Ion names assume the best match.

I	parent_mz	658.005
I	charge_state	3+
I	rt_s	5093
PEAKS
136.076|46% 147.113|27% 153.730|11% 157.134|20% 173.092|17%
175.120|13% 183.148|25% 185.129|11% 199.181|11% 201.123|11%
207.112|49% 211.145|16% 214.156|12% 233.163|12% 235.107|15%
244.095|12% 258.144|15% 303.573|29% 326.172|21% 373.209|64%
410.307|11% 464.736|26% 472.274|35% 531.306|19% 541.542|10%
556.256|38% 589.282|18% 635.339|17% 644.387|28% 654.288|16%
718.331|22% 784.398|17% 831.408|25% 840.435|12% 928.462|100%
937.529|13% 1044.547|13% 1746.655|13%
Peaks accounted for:
- y1, 147.113
- y3, 373.209
- y5, 589.282
- y6, 718.331
- y7, 831.408
- y8, 928.462
- y8++, 464.736
- b7, 784.398
- b9, 1044.547
- y2-H2O, 258.144
- b6-NH3, 654.288
- a2, 173.092
- int(LP-CO), 183.148
- int(LP), 211.145
Best match: AEGLWNLFLPLETDPEK
Probability: 90%
Other candidates: none
Modified residues: none | Calculated monoisotopic mass: 1970.9989 Da | Explained intensity: 46% | Backbone bonds with an ion: 7 of 16 | Measured neutral mass: 1970.993 Da

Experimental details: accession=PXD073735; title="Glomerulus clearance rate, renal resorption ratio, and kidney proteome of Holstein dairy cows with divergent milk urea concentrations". The material is from Bos taurus. Sample conditions: strain: German Holstein; material: kidney cortex and medulla; medium: total mixed ration, 15% crude protein. The digesting enzyme was trypsin. Instrument = Q Exactive HF.